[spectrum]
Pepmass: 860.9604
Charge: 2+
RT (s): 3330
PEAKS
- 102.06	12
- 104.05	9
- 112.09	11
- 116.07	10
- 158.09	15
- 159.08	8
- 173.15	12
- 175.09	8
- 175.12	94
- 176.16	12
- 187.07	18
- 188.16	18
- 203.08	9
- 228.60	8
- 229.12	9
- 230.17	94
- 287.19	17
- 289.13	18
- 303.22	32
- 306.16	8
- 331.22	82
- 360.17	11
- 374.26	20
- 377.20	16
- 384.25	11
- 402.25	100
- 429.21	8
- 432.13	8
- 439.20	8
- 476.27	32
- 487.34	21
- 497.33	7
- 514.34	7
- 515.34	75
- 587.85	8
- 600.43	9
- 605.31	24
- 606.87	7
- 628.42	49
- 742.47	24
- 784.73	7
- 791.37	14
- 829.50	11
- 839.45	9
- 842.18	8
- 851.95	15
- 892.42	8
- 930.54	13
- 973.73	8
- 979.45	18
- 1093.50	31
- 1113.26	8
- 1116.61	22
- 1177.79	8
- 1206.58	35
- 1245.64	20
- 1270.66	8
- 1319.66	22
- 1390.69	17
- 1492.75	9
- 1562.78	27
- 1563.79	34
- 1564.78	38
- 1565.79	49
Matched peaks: y1 +R 175.12; y2 +M 306.16; y3 +A 377.20; y4 +V 476.27; y5 +E 605.31; y7 +GE 791.37; y8 +T 892.42; y9 +S 979.45; y10 +N 1093.50; y11 +I 1206.58; y12 +L 1319.66; y13 +A 1390.69; b1 +[TMT6plex]-T 331.22; b2 +A 402.25; b3 +L 515.34; b4 +I 628.42; b5 +N 742.47; b6 +S 829.50; b7 +T 930.54; b9 +GE 1116.61; b10 +E 1245.64; y1-NH3 158.09; y2-NH3 289.13; y3-NH3 360.17; b2-H2O 384.25; b3-H2O 497.33; a1 303.22; a2 374.26; a3 487.34; a4 600.43; precursor-H2O++ 851.95; internal-TG 159.08; internal-AM-CO 175.09; internal-GE 187.07; internal-AM 203.08; internal-EV 229.12; immonium E 102.06; immonium M 104.05; immonium R-NH3 112.09; cleaved tag 230.17
Peptide matches:
1) [TMT6plex]-TALINSTGEEVAMR | 99%
Formula: C69[13C]4H126N19[15N]O25S
Calculated mass: 1719.9028 Da
Error: +2.0 ppm
Bonds covered: 12 of 13
Taxon: Oryctolagus cuniculus
Observed mass: 1719.906 Da

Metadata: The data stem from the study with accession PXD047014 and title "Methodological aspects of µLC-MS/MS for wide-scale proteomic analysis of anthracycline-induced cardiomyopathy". The sample derives from Oryctolagus cuniculus. Experimental condition: strain: New Zealand White; material: left ventricular myocardium; tmt channels: daunorubicin-treated and saline control, 3 animals each. Proteolysis was carried out with trypsin. The measurements used Q Exactive as the mass spectrometer and HCD for fragmentation.